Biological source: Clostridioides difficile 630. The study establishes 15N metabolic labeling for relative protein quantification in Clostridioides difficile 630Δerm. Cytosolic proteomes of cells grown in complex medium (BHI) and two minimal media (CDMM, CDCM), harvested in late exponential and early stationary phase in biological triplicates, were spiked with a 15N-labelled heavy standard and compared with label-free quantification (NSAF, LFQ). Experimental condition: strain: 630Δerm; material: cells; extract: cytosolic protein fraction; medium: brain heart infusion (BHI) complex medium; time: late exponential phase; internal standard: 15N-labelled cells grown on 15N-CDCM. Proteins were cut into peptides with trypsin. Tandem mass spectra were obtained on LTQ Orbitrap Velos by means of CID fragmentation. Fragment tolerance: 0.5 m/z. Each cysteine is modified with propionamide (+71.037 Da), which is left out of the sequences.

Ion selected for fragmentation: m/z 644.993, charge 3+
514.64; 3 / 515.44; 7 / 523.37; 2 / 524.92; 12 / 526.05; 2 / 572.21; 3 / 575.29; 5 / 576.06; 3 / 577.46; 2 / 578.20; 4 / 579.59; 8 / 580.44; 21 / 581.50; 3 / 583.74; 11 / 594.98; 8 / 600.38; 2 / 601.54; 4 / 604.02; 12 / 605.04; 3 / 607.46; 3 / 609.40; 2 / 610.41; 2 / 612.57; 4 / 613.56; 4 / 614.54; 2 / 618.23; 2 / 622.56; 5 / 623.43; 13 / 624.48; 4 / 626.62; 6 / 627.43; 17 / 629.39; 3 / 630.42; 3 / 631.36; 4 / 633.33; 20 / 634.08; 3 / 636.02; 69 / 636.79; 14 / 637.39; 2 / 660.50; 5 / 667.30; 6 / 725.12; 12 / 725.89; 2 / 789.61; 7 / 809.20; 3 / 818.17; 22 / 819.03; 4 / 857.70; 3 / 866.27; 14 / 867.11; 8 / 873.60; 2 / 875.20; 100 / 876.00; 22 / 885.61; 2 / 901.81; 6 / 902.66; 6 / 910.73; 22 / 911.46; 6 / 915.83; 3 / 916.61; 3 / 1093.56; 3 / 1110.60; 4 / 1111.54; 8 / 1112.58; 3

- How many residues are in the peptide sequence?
  18 residues in total.

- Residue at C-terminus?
  Arginine, written R.

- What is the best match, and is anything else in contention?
  LANGEEIGTPKDEGYIAR
ID confidence: 0.99

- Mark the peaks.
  {"y16++": 875.20, "y17++": 910.73, "y15++": 818.17, "y11++": 604.02, "y9++": 524.92, "y13++": 725.12, "y16+++": 583.74, "b11": 1110.60}

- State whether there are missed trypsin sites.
  1, located after K11.

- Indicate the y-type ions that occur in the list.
  y9, y11, y13, y15, y16 and y17.